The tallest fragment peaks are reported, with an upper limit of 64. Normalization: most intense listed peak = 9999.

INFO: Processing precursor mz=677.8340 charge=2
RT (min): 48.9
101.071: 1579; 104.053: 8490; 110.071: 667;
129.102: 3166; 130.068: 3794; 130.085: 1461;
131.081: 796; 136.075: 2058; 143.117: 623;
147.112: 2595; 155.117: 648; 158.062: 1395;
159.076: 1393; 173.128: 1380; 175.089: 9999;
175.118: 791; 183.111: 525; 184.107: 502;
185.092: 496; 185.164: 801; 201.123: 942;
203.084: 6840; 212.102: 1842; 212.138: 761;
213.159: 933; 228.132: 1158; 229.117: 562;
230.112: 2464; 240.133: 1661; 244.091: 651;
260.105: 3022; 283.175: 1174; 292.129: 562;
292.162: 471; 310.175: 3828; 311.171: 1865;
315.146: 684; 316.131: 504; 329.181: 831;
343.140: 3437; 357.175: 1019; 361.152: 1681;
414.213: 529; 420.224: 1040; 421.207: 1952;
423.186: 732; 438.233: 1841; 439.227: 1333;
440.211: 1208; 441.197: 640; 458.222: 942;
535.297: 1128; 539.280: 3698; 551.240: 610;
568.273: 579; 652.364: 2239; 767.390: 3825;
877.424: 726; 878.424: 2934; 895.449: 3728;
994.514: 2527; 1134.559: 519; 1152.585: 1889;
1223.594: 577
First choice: MAGTVQDLTQYK
P(correct): 0.99
Monoisotopic mass: 1353.6599 Da
Precursor mass error: -4.7 ppm
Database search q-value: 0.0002
Source protein: histidine kinase (NITMOv2_0173, A0A0K2G6N9)
Location: 274-285
Organism: Nitrospira moscoviensis
Precursor neutral mass: 1353.653 Da
What each peak is:
101.071 → imm Q
104.053 → imm M
129.102 → y1-H2O
130.085 → y1-NH3
131.081 → internal GT-CO
136.075 → imm Y
147.112 → y1
159.076 → internal GT
173.128 → internal TV-CO
175.089 → a2
183.111 → internal TV-H2O
201.123 → internal TV
203.084 → b2
212.102 → internal TQ-H2O
228.132 → internal VQ
229.117 → internal DL
230.112 → internal TQ
244.091 → internal QD
260.105 → b3
292.129 → internal QY
292.162 → y2-H2O
310.175 → y2
311.171 → internal TVQ-H2O
329.181 → internal TVQ
343.140 → b4-H2O
357.175 → internal QDL
361.152 → b4
420.224 → y3-H2O
421.207 → y3-NH3
438.233 → y3
439.227 → y7-H2O 2+
458.222 → internal QDLT
539.280 → y4
652.364 → y5
767.390 → y6
878.424 → y7-NH3
895.449 → y7
994.514 → y8
1152.585 → y10

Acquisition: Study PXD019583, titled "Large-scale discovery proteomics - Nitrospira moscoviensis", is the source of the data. Species sampled: Nitrospira moscoviensis. Experimental condition: run type: fraction series; strain: M-1; genome: NZ_CP011801.1; material: cells; medium: NOB mineral salts medium with nitrite; setting: membrane bioreactor, steady state; extract: soluble protein fraction, high pH reversed-phase fractionated; fraction: high pH fraction 3. For digestion, trypsin was used. MS used: Q Exactive.